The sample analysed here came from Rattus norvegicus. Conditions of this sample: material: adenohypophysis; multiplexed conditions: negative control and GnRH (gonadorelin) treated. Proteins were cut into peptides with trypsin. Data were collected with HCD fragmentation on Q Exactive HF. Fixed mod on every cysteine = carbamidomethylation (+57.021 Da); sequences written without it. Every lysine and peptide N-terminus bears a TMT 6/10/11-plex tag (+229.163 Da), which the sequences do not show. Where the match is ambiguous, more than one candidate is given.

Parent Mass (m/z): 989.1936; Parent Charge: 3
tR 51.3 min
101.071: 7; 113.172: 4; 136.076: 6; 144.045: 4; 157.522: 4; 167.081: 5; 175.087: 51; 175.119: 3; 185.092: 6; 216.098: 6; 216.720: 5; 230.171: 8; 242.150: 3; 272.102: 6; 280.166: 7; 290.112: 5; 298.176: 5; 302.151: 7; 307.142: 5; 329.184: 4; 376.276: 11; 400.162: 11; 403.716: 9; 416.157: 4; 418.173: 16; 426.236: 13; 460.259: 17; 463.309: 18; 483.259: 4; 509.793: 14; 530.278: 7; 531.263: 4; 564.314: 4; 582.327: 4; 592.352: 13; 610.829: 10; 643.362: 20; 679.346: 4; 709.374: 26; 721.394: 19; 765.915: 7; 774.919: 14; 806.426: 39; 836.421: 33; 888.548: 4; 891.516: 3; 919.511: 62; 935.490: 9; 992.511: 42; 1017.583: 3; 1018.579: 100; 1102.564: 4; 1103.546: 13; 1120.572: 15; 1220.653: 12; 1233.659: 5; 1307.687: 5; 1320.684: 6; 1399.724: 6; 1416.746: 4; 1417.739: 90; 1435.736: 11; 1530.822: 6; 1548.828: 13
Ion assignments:
mz,ion
376.276,y1
463.309,y2
592.352,y3
721.394,y4
836.421,y5
935.490,y6
992.511,y7
1120.572,y8
1233.659,y9
1320.684,y10
1417.739,y11
709.374,y11(2+)
1530.822,y12
765.915,y12(2+)
530.278,b3
643.362,b4
806.426,b5
919.511,b6
1018.579,b7
1220.653,b8
1307.687,b9
1435.736,b10
1548.828,b11
1102.564,y8-H2O
1103.546,y8-NH3
1399.724,y11-H2O
891.516,a6
167.081,PS-H2O internal
185.092,PS internal
216.098,SQ internal
242.150,QL internal
272.102,W(ox)S-H2O internal
280.166,LPS-H2O internal
290.112,W(ox)S internal
298.176,LPS internal
302.151,VW(ox) internal
329.184,SQL internal
400.162,W(ox)SQ-H2O internal
418.173,W(ox)SQ internal
426.236,SQLP internal
483.259,PSLQG internal
582.327,PSLQGV internal
101.071,immonium Q
136.076,immonium Y
230.171,tag ion
Rank 1: GNEIYLVW(ox)SQLPSLQGVDEESK, high, 90%
Modified residues: oxidation on W8; Chemical formula: C127[13C]8H211N29[15N]2O43; Monoisotopic mass: 2964.5486 Da; Precursor error: +3.5 ppm; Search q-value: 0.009; Source protein: Prolactin (Prl, P01237); Taxon: Rattus norvegicus; Order not fixed by the main ion series: G1-E3